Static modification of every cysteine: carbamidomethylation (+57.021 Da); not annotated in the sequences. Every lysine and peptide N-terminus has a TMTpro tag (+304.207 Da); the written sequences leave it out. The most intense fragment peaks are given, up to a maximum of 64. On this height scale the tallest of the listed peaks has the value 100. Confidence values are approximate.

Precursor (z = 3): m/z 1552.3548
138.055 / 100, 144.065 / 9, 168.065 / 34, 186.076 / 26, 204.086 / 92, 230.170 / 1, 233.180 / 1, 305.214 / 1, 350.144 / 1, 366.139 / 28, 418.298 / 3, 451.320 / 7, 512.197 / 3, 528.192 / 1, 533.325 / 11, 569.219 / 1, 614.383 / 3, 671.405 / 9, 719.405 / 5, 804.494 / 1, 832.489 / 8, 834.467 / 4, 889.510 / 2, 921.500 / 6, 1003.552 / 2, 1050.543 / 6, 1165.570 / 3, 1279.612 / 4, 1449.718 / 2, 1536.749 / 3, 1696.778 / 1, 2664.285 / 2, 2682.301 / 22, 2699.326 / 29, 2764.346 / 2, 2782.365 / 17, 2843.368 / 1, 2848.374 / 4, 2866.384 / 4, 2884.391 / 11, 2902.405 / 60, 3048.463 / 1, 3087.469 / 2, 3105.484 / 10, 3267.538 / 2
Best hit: LDWLGNCSGLNDESYGYK plus an N-glycan near 1956 Da; its composition is open - 90%
Measured neutral mass: 4654.043 Da
Peaks accounted for:
HexNAc fragment: 138.055
HexNAc fragment: 144.065
HexNAc-2H2O: 168.065
HexNAc-H2O: 186.076
HexNAc: 204.086
tag ion: 305.214
HexHexNAc: 366.139
b1: 418.298
y1: 451.320
HexHexNAcFuc: 512.197
Hex2HexNAc: 528.192
b2: 533.325
y2: 614.383
y3: 671.405
b3: 719.405
a4: 804.494
b4: 832.489
y4: 834.467
b5: 889.510
y5: 921.500
b6: 1003.552
y6: 1050.543
y7: 1165.570
y8: 1279.612
y10: 1449.718
y11: 1536.749
y12: 1696.778
Y0: 2699.326
Y1: 2902.405
Y1+Fuc: 3048.463
Y2: 3105.484
Y3: 3267.538

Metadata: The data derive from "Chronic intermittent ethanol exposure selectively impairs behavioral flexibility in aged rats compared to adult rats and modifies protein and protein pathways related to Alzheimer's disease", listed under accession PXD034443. Species of origin: Rattus norvegicus. Peptides were produced with trypsin as the protease. Acquisition instrument: Q Exactive HF.